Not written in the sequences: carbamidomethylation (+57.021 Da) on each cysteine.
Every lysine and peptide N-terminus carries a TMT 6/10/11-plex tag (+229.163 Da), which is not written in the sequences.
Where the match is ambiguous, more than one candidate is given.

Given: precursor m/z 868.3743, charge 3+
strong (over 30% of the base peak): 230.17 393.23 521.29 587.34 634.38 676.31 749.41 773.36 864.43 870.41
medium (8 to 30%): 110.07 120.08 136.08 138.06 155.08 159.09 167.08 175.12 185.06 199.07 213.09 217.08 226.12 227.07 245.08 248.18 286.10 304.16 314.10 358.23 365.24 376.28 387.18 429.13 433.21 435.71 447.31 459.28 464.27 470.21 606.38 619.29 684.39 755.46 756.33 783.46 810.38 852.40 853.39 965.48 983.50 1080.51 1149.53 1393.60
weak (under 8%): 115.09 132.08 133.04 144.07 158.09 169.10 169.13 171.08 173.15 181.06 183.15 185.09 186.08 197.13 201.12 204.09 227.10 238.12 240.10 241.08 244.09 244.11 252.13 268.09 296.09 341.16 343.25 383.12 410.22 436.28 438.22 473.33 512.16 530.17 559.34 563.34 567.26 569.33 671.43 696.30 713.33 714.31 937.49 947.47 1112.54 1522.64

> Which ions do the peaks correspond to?
| m/z | ion |
|---|---|
| 175.12 | y1 |
| 304.16 | y2 |
| 433.21 | y3 |
| 619.29 | y4 |
| 676.31 | y5 |
| 773.36 | y6 |
| 387.18 | y6 2+ |
| 870.41 | y7 |
| 435.71 | y7 2+ |
| 983.50 | y8 |
| 1112.54 | y9 |
| 393.23 | b1 |
| 464.27 | b2 |
| 521.29 | b3 |
| 634.38 | b4 |
| 749.41 | b5 |
| 864.43 | b6 |
| 965.48 | b7 |
| 1080.51 | b8 |
| 158.09 | y1-NH3 |
| 756.33 | y6-NH3 |
| 852.40 | y7-H2O |
| 853.39 | y7-NH3 |
| 947.47 | b7-H2O |
| 1149.53 | b9-H3PO4 |
| 1393.60 | b11-H3PO4 |
| 1522.64 | b12-H3PO4 |
| 365.24 | a1 |
| 436.28 | a2 |
| 606.38 | a4 |
| 937.49 | a7 |
| 155.08 | int. PG |
| 199.07 | int. DT-H2O |
| 217.08 | int. DT |
| 227.07 | int. ED-H2O |
| 244.11 | int. GW |
| 245.08 | int. ED |
| 252.13 | int. PPG |
| 341.16 | int. PGW |
| 438.22 | int. PPGW |
| 470.21 | int. PGWE |
| 567.26 | int. PPGWE |
| 696.30 | int. PPGWEE |
| 136.08 | imm. Y |
| 159.09 | imm. W |
| 230.17 | whole tag |

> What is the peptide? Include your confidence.
YAGLDDTDS(+79.97)EDELPPGWEER (confident)

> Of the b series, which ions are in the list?
b1, b2, b3, b4, b5, b6, b7 and b8.